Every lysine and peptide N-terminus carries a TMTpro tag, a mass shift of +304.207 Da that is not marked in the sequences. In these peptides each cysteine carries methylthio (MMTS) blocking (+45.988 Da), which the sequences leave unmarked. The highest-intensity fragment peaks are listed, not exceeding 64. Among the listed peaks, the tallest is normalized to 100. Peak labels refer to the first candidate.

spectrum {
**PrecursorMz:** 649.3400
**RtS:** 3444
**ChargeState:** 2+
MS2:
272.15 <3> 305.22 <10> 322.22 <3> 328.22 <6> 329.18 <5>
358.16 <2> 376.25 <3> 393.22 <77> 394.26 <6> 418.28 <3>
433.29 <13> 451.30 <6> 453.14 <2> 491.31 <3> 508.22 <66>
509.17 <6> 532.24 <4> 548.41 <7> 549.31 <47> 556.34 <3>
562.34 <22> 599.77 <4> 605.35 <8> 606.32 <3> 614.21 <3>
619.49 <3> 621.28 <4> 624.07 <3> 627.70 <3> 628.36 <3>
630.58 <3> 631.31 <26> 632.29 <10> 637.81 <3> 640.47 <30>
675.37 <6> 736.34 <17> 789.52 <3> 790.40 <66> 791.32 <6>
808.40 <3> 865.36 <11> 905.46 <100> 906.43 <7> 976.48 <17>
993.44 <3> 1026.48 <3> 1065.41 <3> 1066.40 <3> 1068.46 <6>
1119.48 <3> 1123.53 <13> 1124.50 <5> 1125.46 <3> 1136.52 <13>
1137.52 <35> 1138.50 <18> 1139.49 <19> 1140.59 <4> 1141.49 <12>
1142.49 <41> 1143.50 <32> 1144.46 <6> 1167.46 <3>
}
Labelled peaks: 322.22 [y2+ +FR], 393.22 [y3+ +A], 508.22 [y4+ +D], 736.34 [y6+ +LD], 865.36 [y7+ +E], 433.29 [b1+ +Q], 562.34 [b2+ +E], 675.37 [b3+ +L], 790.40 [b4+ +D], 905.46 [b5+ +D], 976.48 [b6+ +A], 1123.53 [b7+ +F], 305.22 [y2-NH3+], 376.25 [y3-NH3+], 605.35 [y5-H2O+], 640.47 [prec-H2O++], 394.26 [y3+ isotope], 509.17 [y4+ isotope], 791.32 [b4+ isotope], 906.43 [b5+ isotope], 1124.50 [b7+ isotope]
Shortlist: {"QELDDAFR": "99%"}
Mods: only the fixed ones
Calculated monoisotopic mass: 1296.6635 Da
Cleavages seen: 7 of 7
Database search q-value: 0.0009
Source protein: Serine/threonine-protein kinase MRCK alpha (CDC42BPA, Q5VT25)
Location: 521-528
Precursor neutral mass: 1296.665 Da
Stretches of unproven order: none

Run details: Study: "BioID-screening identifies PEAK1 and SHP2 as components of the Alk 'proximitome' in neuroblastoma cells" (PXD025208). The sample was sourced from Homo sapiens. Peptides were produced with trypsin as the protease. Setup: Orbitrap Fusion Lumos, CID. Low-resolution MS/MS; allow 0.5 m/z on fragment masses.